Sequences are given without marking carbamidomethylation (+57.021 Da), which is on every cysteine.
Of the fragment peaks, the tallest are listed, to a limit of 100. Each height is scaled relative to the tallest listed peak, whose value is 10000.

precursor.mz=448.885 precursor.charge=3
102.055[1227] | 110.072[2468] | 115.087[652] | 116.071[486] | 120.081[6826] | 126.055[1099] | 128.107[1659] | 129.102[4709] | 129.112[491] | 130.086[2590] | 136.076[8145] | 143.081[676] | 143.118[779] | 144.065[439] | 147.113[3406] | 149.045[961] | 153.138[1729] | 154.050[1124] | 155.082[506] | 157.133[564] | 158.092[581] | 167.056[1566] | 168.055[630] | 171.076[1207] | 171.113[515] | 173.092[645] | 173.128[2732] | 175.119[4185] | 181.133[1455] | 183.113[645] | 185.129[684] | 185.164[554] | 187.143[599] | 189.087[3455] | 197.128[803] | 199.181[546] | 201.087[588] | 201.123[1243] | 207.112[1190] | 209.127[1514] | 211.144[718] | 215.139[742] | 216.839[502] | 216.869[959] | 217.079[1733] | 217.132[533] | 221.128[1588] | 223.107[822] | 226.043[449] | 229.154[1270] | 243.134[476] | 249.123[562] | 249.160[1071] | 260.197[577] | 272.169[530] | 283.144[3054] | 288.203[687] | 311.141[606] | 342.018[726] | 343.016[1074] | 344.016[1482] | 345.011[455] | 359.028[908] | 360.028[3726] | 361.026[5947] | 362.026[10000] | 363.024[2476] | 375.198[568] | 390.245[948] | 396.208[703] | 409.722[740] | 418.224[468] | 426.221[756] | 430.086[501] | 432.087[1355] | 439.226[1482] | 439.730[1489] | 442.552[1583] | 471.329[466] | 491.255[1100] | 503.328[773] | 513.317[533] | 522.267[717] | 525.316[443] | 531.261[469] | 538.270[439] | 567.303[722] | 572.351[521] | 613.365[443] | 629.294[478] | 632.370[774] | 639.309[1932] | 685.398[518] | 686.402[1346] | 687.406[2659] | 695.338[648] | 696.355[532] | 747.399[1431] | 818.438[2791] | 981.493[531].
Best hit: SEFYADEISKR, 99%
Modified residues: none
Calculated monoisotopic mass: 1343.6357 Da
Cleavages seen: 8 of 10
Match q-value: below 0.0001
Neutral mass: 1343.633 Da
Order taken from the database: S1-E2, S9-K10
Peak assignments:
- 102.055: imm(E)
- 120.081: imm(F)
- 129.112: imm(R)
- 136.076: imm(Y)
- 158.092: y1-NH3
- 175.119: y1
- 189.087: a2
- 217.079: b2
- 390.245: y3
- 409.722: y7++
- 491.255: y8++
- 503.328: y4
- 632.370: y5
- 747.399: y6
- 818.438: y7
- 981.493: y8

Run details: The sample derives from Mus musculus. Experimental condition: strain: C57BL/6; material: jejunum enterocytes. Protein digestion was performed with trypsin. Fragmentation by HCD.